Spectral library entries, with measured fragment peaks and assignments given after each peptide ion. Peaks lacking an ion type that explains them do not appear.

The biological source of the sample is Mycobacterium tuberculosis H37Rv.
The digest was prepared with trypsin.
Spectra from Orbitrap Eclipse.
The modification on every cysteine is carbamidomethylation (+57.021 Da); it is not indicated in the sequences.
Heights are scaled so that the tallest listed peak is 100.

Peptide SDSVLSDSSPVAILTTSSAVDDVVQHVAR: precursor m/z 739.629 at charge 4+
175.119	28	y1
203.066	28	b2
246.156	26	y2
272.087	55	b3-H2O
290.099	33	b3
371.158	36	b4-H2O
389.170	28	b4
610.344	43	y5
648.339	24	y12(2+)
691.857	37	y13(2+)
692.357	56	y13(2+) 13C
709.410	40	y6
742.390	49	y14(2+)
792.905	86	y15(2+)
793.405	100	y15(2+) 13C
808.476	33	y7
849.445	61	y16(2+)
923.504	38	y8
941.500	25	y18(2+)
1038.532	89	y9
1137.600	47	y10
1145.529	35	b12
P(correct): 0.99

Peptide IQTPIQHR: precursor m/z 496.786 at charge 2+
110.071	46	immonium H
175.119	82	y1
431.731	19	y7-NH3(2+)
440.244	100	b4
553.317	45	y4
681.380	60	b6
879.482	49	y7
P(correct): 0.90

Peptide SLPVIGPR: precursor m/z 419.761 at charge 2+
173.128	76	a2
175.119	39	y1
255.145	14	y2-NH3
319.704	17	y6(2+)
329.194	27	y3
442.278	100	y4
541.347	46	y5
638.401	85	y6
P(correct): 0.99

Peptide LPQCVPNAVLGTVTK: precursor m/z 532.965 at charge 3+
129.102	16	y1-H2O
147.113	18	y1
248.161	41	y2
485.220	21	int. PQCV
499.228	13	b4
505.301	49	y5
598.304	51	b5
618.384	100	y6
717.456	15	y7
809.400	32	b7
880.435	37	b8
P(correct): 0.99

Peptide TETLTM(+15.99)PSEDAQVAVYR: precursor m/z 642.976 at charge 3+
175.119	17	y1
203.102	29	a2
215.139	10	int. TL
231.098	21	b2
249.091	11	int. TM(+15.99)
314.135	18	b3-H2O
332.147	10	b3
338.181	16	y2
429.163	18	int. PSED
437.251	36	y3
508.289	100	y4
528.265	14	b5-H2O
607.358	83	y5
617.809	25	y11(2+)
628.258	20	int. PSEDAQ
675.301	25	b6-H2O
693.311	14	b6
735.417	43	y6
806.451	24	y7
913.430	10	y16(2+)
921.479	34	y8
1050.520	30	y9
1137.552	16	y10
1234.611	28	y11
P(correct): 0.99

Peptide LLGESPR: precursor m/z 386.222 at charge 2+
158.093	5	y1-NH3
171.113	2	int. LG
175.119	18	y1
185.091	2	int. SP
199.181	38	a2
227.176	4	b2
255.146	27	y2-NH3
272.172	10	y2
342.178	8	y3-NH3
359.205	20	y3
488.249	4	y4
527.263	3	y5-H2O
528.246	4	y5-NH3
545.269	100	y5
658.353	33	y6
P(correct): 0.99